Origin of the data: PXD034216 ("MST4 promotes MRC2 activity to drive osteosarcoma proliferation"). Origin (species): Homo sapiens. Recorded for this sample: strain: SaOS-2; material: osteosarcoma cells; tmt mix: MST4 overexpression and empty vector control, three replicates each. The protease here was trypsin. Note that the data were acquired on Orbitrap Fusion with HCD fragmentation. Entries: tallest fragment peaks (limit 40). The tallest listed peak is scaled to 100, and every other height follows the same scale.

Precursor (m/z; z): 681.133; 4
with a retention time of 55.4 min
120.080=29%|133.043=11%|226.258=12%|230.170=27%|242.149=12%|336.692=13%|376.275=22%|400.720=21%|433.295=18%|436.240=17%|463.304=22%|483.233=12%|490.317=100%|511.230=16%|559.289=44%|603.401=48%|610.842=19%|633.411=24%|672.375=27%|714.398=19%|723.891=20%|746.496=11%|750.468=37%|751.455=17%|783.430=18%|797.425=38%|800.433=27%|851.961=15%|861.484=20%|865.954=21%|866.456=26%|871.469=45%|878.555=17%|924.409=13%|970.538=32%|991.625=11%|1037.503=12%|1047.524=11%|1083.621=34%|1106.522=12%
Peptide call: [+229.1629]-EAELQAVLHPEFHIQFLGGK[+229.1629] (99%)
Elemental formula: C121[13C]8H199N29[15N]2O33
Calculated monoisotopic mass: 2720.5056 Da
Matched intensity: 68%
Cleavages seen: 15 of 19
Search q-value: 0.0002
From protein: FAST kinase domain-containing protein 4 (TBRG4, Q969Z0)
Order taken from the database: E1-E3, P10-E11, I14-Q15
Peak labels:
120.080=29% imm. F|133.043=11% n/a|226.258=12% n/a|230.170=27% tag ion|242.149=12% internal LQ|336.692=13% n/a|376.275=22% y1+|400.720=21% n/a|433.295=18% y2+|436.240=17% n/a|463.304=22% n/a|483.233=12% n/a|490.317=100% y3+|511.230=16% internal HPEF|559.289=44% b3+|603.401=48% y4+|610.842=19% b9++|633.411=24% n/a|672.375=27% b4+|714.398=19% n/a|723.891=20% b11++|746.496=11% n/a|750.468=37% y5+|751.455=17% n/a|783.430=18% n/a|797.425=38% b12++|800.433=27% b5+|851.961=15% n/a|861.484=20% n/a|865.954=21% b13++|866.456=26% b13++ iso1|871.469=45% b6+|878.555=17% n/a|924.409=13% n/a|970.538=32% b7+|991.625=11% n/a|1037.503=12% n/a|1047.524=11% n/a|1083.621=34% b8+|1106.522=12% n/a